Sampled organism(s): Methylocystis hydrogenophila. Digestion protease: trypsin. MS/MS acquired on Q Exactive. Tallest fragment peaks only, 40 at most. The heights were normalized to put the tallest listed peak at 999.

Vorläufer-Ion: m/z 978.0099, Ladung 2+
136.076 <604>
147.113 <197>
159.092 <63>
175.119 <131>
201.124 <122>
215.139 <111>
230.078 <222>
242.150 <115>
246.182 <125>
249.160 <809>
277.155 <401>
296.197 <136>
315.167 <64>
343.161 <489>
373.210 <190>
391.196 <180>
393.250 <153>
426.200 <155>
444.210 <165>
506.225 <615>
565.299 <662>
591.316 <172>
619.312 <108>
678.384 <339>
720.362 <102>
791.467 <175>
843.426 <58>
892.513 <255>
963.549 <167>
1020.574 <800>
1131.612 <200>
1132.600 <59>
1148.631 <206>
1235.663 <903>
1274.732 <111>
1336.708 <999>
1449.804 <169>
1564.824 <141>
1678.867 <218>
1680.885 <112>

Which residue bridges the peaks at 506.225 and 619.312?
Gap 113.087: leucine or isoleucine (L/I), residue mass 113.084.

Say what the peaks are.
y1 147.113
y2 246.182
y3 393.250
y5 565.299
y6 678.384
y7 791.467
y8 892.513
y9 963.549
y10 1020.574
y11 1148.631
y12 1235.663
y13 1336.708
y14 1449.804
y15 1564.824
y16 1678.867
b2 277.155
b3 391.196
b4 506.225
b5 619.312
b6 720.362
y11-NH3 1131.612
a2 249.160
a5 591.316
int(LT) 215.139
int(ND) 230.078
int(IND) 343.161
int(NDLT) 444.210
Imm-Y 136.076

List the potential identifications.
YINDLTSQGATLLGDFVK [very high]

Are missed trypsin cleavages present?
None were missed.